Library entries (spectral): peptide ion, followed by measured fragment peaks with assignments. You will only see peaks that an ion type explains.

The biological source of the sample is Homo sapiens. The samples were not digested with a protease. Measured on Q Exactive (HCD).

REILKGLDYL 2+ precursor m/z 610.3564
86.097|100.0 [Imm-L/I]
136.076|35.3 [Imm-Y]
132.102|34.1 [y1]
463.277|27.9 [b8(2+)]
544.809|17.3 [b9(2+)]
295.165|15.9 [y2]
640.415|14.9 [b5]
512.319|13.9 [b4]
925.550|12.7 [b8]
102.055|11.7 [Imm-E]
601.352|10.4 [p-18(2+)]
810.521|9.9 [b7]
405.763|6.8 [b7(2+)]
286.140|6.3 [int GLD]
349.221|6.3 [b6(2+)]
399.231|4.7 [b3]
697.442|4.4 [b6]
Estimated confidence: 0.99

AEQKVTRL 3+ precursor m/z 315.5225
86.097|100.0 [Imm-L/I]
72.082|26.4 [Imm-V]
428.257|20.7 [y7-18(2+)]
389.251|19.6 [y3]
84.081|18.9 [Imm-K-17]
488.320|18.7 [y4]
173.092|18.4 [a2]
364.230|17.0 [y6-17(2+)]
102.055|14.3 [Imm-E]
363.735|13.9 [y6-18(2+)]
74.061|13.0 [Imm-T]
84.045|9.3 [Imm-E-18]
616.416|6.7 [y5]
201.087|6.6 [b2]
132.102|6.1 [y1]
101.071|5.0 [Imm-Q]
Estimated confidence: 0.99

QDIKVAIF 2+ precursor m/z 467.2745
86.097|100.0 [Imm-L/I]
166.086|58.8 [y1]
120.081|42.9 [Imm-F]
72.082|29.6 [Imm-V]
458.269|20.5 [p-18(2+)]
638.351|17.7 [b6-17]
84.081|13.0 [Imm-K-17]
412.292|7.9 [int IKVA]
101.071|7.5 [a1]
279.170|7.0 [y2]
84.045|6.9 [Imm-Q-17]
655.377|6.7 [b6]
751.437|6.4 [b7-17]
567.313|5.9 [b5-17]
637.368|5.6 [b6-18]
375.729|4.8 [b7-18(2+)]
244.093|4.6 [b2]
157.134|4.3 [int AI-28]
185.130|3.0 [int AI]
577.373|3.0 [y5]
299.210|2.6 [int KVA]
Estimated confidence: 0.95

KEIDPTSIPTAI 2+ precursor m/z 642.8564
884.472|100.0 [b8]
401.240|79.4 [y4]
199.108|24.8 [int PT]
181.097|23.3 [int PT-18]
203.140|21.7 [y2]
132.102|21.4 [y1]
252.134|19.9 [int PTA-18]
771.388|17.5 [b7]
866.461|17.2 [b8-18]
486.257|14.9 [b4]
270.145|14.0 [int PTA]
1082.577|11.5 [b10]
1064.561|11.1 [b10-18]
383.229|11.0 [y4-18]
753.377|10.2 [b7-18]
171.113|9.6 [int PT-28]
1153.612|8.6 [b11]
568.307|6.5 [b11-18(2+)]
371.230|6.3 [b3]
173.092|6.2 [int TA]
433.736|5.9 [b8-18(2+)]
304.185|5.1 [y3]
684.359|4.5 [b6]
399.225|3.4 [int PTSI]
514.323|3.3 [y5]
240.135|2.8 [b2-18]
102.056|2.7 [Imm-E]
155.082|2.5 [int TA-18]
656.360|2.3 [a6]
1135.610|2.2 [b11-18]
491.268|2.1 [b9(2+)]
Estimated confidence: 0.99